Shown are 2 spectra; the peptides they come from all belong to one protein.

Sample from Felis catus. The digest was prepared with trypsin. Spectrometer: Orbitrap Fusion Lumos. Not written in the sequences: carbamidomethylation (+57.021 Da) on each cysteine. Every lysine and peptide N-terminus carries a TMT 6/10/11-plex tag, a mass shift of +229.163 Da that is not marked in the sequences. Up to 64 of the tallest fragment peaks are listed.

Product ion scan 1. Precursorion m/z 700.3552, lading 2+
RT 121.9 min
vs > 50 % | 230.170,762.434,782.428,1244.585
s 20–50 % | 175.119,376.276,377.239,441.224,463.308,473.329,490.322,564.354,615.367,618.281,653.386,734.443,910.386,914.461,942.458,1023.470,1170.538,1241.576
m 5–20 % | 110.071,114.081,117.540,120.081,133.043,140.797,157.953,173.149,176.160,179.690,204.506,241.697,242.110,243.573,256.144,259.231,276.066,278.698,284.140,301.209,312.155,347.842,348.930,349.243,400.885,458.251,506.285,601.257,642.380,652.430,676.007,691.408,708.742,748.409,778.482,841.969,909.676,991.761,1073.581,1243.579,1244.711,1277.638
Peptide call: FLYECPWR, probability 99%
Peak labels:
m/z 120.081: Imm-F
m/z 133.043: Imm-C(cam)
m/z 175.119: y1+
m/z 230.170: cleaved tag
m/z 349.243: a1+
m/z 377.239: b1+
m/z 441.224: y3-NH3+
m/z 458.251: y3+
m/z 490.322: b2+
m/z 601.257: y4-NH3+
m/z 618.281: y4+
m/z 653.386: b3+
m/z 782.428: b4+
m/z 910.386: y6+
m/z 914.461: a5+
m/z 942.458: b5+
m/z 1023.470: y7+

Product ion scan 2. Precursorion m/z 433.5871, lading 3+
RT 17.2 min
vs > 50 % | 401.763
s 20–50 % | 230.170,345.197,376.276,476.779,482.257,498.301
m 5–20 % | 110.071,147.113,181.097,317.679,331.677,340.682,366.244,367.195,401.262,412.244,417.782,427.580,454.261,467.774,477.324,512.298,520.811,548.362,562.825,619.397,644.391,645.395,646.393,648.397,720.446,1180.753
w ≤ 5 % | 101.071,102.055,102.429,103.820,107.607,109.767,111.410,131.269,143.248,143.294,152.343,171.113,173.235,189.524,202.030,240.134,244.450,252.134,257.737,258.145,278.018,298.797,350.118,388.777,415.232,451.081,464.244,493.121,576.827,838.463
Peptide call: DHPTAATK, probability 99%
Peak labels:
m/z 110.071: Imm-H
m/z 230.170: cleaved tag
m/z 331.677: b4-H2O++
m/z 340.682: b4++
m/z 345.197: b1+
m/z 367.195: b5-H2O++
m/z 376.276: y1+
m/z 427.580: precursor-H2O+++
m/z 454.261: a2+
m/z 464.244: b2-H2O+
m/z 477.324: y2+
m/z 482.257: b2+
m/z 548.362: y3+
m/z 619.397: y4+
m/z 720.446: y5+

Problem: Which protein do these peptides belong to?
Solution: pyruvate carboxylase (PC, A0ABI8ASF2).

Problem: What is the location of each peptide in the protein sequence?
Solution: DHPTAATK (500-507), FLYECPWR (683-690).

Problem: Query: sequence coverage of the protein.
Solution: The sequence coverage is 16 of 1243 residues, equal to 1%.